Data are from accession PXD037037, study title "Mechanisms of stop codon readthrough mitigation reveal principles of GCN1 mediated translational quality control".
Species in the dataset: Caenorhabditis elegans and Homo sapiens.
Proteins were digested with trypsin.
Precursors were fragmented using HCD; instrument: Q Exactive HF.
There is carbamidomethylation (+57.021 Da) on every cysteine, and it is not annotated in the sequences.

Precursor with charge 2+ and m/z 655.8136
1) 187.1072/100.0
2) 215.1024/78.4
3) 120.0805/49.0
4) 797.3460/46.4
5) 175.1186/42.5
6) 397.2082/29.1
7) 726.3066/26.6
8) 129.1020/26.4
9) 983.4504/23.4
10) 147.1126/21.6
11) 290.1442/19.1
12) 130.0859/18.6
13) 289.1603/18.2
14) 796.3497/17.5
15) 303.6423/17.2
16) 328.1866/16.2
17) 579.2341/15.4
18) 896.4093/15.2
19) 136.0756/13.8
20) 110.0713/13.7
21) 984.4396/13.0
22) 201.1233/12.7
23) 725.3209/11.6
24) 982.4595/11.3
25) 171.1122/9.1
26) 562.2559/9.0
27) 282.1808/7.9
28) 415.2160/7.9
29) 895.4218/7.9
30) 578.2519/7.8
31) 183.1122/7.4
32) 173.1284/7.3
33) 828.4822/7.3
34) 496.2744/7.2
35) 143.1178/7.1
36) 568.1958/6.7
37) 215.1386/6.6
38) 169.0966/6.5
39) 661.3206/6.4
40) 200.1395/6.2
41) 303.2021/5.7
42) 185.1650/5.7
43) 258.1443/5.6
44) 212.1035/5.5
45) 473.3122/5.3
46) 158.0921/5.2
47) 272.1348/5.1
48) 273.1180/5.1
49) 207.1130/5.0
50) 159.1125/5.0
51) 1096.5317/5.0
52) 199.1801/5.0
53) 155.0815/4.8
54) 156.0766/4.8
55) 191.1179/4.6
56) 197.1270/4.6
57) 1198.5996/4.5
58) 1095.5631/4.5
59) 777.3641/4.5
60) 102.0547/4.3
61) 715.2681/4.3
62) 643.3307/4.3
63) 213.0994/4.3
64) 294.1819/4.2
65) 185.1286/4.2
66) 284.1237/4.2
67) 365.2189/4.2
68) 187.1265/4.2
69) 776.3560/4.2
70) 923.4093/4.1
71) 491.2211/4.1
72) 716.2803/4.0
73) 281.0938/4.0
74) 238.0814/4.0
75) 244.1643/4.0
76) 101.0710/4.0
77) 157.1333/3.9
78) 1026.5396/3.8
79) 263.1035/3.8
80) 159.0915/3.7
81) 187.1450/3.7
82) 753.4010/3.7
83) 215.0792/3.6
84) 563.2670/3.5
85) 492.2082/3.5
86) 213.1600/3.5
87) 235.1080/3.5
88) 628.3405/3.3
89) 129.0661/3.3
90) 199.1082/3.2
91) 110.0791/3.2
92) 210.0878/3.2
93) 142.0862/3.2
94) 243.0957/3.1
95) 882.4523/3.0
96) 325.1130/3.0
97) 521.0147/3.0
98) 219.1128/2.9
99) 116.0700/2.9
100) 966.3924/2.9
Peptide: DVLSVAFSSDN[Deamidated]R (very high, 98%)
Modified residues: deamidation on N11; Chemical formula: C55H87N15O22; Cleavages seen: 9 of 11; Stretches of unproven order: D1-V2, S9-D10
Matched peaks: y_1 (175.1186) | y_2 (290.1442) | y_4 (492.2082) | y_5 (579.2341) | y_6 (726.3066) | y_7 (797.3460) | y_8 (896.4093) | y_9 (983.4504) | y_10 (1096.5317) | b_2 (215.1024) | b_3 (328.1866) | b_4 (415.2160) | y_1-17 (158.0921) | y_2-18 (272.1348) | y_2-17 (273.1180) | b_4-18 (397.2082) | b_5-18 (496.2744) | a_2 (187.1072) | internal VA-28 (143.1178) | internal VA (171.1122) | internal LS-28 (173.1284) | internal LS-18 (183.1122) | internal VL-28 (185.1650) | internal AF-28 (191.1179) | internal LS (201.1233) | internal FS-28 (207.1130) | internal VL (213.1600) | internal AF (219.1128) | internal FS (235.1080) | internal SVA (258.1443) | imm(F) (120.0805)